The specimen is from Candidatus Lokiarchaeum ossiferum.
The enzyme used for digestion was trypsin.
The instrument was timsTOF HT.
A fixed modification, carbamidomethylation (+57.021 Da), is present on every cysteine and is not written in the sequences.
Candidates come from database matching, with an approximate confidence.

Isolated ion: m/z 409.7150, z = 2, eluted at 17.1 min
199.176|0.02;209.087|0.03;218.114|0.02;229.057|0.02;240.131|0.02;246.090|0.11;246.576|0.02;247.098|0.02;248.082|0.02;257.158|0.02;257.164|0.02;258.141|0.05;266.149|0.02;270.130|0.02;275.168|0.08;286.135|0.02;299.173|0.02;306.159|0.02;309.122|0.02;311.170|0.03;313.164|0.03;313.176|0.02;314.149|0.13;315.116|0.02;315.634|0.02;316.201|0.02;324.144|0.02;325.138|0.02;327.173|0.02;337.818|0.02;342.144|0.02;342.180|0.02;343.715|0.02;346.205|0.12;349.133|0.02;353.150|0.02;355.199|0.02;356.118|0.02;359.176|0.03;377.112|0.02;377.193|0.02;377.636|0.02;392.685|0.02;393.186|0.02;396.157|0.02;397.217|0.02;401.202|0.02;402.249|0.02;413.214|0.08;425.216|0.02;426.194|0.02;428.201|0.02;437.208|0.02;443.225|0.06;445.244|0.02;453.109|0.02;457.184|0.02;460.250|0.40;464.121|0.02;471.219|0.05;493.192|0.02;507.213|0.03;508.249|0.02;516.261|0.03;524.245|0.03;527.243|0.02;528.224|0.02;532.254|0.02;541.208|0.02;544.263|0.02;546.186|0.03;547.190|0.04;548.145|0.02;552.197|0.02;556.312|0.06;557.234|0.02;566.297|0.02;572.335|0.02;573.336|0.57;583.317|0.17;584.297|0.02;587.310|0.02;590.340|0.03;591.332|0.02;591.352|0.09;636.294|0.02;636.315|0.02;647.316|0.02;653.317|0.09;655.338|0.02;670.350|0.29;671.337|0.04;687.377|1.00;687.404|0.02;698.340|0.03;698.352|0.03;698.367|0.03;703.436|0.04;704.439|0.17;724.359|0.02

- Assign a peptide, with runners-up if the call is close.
  MNINAQK
ID confidence: secure, 99%
Could also be: none

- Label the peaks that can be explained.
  [(687.377, "y_6+"), (573.336, "y_5+"), (460.250, "y_4+"), (670.350, "y_6-NH3+"), (346.205, "y_3+"), (246.090, "b_2+"), (275.168, "y_2+"), (413.214, "int(NINA)"), (443.225, "y_4-NH3+"), (556.312, "y_5-NH3+"), (258.141, "y_2-NH3+"), (359.176, "b_3+"), (516.261, "a_5+"), (342.144, "b_3-NH3+"), (544.263, "b_5+"), (299.173, "int(INA)"), (401.202, "precursor-NH3++")]

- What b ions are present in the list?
  b2, b3 and b5.

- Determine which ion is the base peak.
  mz=687.377; ion=y_6+; description=the last 6 residues (NINAQK), charge 1+

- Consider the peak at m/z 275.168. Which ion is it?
  m/z 275.168 is assigned as y_2+, that is, the last 2 residues (QK), charge 1+.